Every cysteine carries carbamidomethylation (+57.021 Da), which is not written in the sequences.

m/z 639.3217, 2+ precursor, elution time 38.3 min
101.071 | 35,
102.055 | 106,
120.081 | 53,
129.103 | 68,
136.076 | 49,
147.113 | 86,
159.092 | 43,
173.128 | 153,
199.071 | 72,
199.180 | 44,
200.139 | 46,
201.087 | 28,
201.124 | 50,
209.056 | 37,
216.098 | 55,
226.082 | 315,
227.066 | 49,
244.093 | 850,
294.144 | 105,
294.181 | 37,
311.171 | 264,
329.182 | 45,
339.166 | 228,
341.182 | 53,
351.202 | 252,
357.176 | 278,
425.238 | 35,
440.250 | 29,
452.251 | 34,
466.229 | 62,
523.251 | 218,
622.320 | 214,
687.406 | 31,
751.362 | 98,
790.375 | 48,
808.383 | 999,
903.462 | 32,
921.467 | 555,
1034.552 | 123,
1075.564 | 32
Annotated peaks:
| m/z | ion |
|---|---|
| 808.383 | y8 |
| 244.093 | b2 |
| 921.467 | y9 |
| 226.082 | b2-H2O |
| 357.176 | b3 |
| 351.202 | y3 |
| 339.166 | b3-H2O |
| 523.251 | y5 |
| 622.320 | y6 |
| 1034.552 | y10 |
| 102.055 | a1 |
| 751.362 | y7 |
| 147.113 | y1 |
| 129.103 | y1-H2O |
| 466.229 | y4 |
| 216.098 | a2 |
| 120.081 | Imm-F |
| 227.066 | b2-NH3 |
| 790.375 | y8-H2O |
| 329.182 | a3 |
| 294.181 | y2 |
| 452.251 | b4-H2O |
| 903.462 | y9-H2O |
Possible sequences: {"ENILGEVGDGFK": "near certain"}
Modified residues: none | Error: -0.8 ppm | Protein: Complex I assembly factor ACAD9, mitochondrial (ACAD9, Q9H845) | Neutral mass: 1276.629 Da | Residues the ladder does not order: E1-N2

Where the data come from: The sample was obtained from Homo sapiens. Sample details: run type: fraction series; strain: Hep3B; material: cells; health: hepatocellular carcinoma; method: Q Exactive, data-dependent LC-MS/MS; fraction: fraction 1. For these spectra the fragmentation method was HCD.